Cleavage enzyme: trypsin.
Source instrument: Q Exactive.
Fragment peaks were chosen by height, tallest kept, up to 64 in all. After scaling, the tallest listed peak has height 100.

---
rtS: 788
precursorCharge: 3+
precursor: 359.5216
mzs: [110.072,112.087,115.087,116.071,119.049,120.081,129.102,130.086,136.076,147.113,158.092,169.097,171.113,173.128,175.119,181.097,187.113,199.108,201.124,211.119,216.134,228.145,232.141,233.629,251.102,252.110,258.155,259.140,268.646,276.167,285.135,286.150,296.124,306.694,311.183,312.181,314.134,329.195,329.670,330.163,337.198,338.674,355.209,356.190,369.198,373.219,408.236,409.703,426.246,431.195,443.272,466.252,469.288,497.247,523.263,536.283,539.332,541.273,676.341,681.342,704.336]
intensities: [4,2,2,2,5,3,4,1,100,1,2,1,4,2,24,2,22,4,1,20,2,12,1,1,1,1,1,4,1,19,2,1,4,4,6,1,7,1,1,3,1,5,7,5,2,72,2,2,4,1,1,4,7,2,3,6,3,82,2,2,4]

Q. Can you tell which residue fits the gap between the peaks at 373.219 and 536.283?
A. Measured gap 163.064 versus residue mass 163.063: a match to tyrosine (Y).

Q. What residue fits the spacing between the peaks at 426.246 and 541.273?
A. The residue matching the gap of 115.027 is aspartate (D), residue mass 115.027.

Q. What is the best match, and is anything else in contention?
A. ARPTDYPTR
Chance of being right: 99%
Also possible: none found

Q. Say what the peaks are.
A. 175.119 (y1+); 276.167 (y2+); 373.219 (y3+); 187.113 (y3++); 536.283 (y4+); 268.646 (y4++); 228.145 (b2+); 426.246 (b4+); 541.273 (b5+); 704.336 (b6+); 158.092 (y1-NH3+); 258.155 (y2-H2O+); 259.140 (y2-NH3+); 355.209 (y3-H2O+); 356.190 (y3-NH3+); 211.119 (b2-NH3+); 408.236 (b4-H2O+); 523.263 (b5-H2O+); 676.341 (a6+); 171.113 (internal PT-CO); 181.097 (internal PT-H2O); 199.108 (internal PT); 296.124 (internal PTD-H2O); 314.134 (internal PTD); 112.087 (Imm-R-NH3); 136.076 (Imm-Y)

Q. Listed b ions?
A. b2, b4, b5 and b6.

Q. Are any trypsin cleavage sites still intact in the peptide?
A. Zero.